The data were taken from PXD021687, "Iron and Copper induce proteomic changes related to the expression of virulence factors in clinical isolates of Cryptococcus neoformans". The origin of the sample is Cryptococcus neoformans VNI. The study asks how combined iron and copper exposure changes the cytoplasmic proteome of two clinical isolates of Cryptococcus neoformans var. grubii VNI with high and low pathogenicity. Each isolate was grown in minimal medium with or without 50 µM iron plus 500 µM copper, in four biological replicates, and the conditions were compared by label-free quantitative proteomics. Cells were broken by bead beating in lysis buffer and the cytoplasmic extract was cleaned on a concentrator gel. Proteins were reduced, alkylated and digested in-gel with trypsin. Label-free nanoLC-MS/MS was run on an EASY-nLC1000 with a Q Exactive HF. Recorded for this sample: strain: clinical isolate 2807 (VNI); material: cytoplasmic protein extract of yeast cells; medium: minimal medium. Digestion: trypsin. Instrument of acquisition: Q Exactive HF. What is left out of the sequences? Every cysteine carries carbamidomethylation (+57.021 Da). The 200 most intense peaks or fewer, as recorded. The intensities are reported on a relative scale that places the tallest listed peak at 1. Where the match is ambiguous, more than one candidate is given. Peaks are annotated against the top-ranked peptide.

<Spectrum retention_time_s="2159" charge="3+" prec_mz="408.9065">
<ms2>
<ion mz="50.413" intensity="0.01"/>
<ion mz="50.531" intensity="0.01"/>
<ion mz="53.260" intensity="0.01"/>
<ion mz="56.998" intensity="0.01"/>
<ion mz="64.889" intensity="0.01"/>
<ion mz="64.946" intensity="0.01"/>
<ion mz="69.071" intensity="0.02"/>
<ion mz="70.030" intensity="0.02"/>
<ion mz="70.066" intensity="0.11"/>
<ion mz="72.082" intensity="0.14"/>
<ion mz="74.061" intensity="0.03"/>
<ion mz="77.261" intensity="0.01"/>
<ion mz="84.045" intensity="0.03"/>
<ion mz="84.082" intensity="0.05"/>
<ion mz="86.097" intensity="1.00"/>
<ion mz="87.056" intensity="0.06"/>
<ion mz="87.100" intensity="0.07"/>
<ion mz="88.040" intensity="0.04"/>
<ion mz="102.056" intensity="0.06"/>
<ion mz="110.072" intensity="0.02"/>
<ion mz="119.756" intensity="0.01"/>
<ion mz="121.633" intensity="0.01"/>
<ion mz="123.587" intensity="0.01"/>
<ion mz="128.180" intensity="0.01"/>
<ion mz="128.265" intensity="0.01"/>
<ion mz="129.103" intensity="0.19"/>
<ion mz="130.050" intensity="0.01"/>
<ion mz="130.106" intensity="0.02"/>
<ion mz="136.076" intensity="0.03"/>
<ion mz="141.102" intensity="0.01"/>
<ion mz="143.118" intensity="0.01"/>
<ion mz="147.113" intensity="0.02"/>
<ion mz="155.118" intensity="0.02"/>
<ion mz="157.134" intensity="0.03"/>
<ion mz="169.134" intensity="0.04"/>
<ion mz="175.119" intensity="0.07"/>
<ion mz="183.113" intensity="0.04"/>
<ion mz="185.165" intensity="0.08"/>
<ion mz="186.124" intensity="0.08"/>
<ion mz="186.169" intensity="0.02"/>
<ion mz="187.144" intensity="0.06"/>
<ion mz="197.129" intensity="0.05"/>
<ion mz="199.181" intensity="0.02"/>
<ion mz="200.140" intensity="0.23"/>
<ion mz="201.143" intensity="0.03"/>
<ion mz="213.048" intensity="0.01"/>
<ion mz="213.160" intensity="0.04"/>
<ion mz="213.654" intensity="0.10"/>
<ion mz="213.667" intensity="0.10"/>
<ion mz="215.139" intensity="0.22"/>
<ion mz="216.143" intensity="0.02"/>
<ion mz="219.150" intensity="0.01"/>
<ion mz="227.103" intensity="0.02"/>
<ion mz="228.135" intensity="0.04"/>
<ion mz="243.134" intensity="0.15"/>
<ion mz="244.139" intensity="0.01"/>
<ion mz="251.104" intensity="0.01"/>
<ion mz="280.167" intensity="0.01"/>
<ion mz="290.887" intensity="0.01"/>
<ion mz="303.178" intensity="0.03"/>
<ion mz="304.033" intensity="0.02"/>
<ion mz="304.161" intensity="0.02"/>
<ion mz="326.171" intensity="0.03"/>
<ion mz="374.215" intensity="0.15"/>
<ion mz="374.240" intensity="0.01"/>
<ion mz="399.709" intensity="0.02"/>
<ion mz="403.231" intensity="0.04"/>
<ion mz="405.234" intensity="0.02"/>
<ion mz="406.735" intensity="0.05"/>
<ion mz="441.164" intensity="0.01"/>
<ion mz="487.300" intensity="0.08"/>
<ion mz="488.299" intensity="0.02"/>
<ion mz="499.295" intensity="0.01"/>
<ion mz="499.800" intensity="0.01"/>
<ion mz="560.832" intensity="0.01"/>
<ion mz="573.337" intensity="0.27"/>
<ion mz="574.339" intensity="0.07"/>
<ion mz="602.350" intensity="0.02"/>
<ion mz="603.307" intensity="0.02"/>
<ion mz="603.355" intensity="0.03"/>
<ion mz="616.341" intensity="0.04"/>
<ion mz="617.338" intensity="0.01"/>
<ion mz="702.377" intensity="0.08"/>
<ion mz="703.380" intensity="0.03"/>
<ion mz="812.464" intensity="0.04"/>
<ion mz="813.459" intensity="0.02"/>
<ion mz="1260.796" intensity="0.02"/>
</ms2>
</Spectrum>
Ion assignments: 175.119 is y1 +R, 303.178 is y2 +Q, 374.215 is y3 +A, 487.300 is y4 +L, 616.341 is y5 +E, 812.464 is y7 +PV, 406.735 is y7++, 499.295 is y9++ +GK, 228.135 is b2 +NL, 87.056 is a1, 200.140 is a2, 403.231 is parent-NH3+++, 169.134 is PV-CO internal, 186.124 is GK internal, 197.129 is PV internal, 215.139 is EL-CO internal, 243.134 is EL internal, 326.171 is PVE internal, 70.066 is imm(P), 72.082 is imm(V), 84.045 is imm(E-H2O), 84.082 is imm(K-NH3), 86.097 is imm(L/I), 102.056 is imm(E), 87.100 is imm(L/I) iso1, 201.143 is a2 iso1, 216.143 is EL-CO internal iso1, 244.139 is EL internal iso1, 488.299 is y4 iso1, 499.800 is y9++ iso1
Top candidate: NLGKPVELAQR
Probability: 99%
PTMs: none
Elemental formula: C53H93N17O16
Monoisotopic mass: 1223.6986 Da
Mass error: -0.8 ppm
Intensity explained: 62%
Bond coverage: 7 of 10
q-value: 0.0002
Source protein: Imidazole glycerol phosphate synthase hisHF (CNAG_00743, J9VFK1)
Residues: 321-331
Protein's organism: Cryptococcus neoformans
Measured neutral mass: 1223.698 Da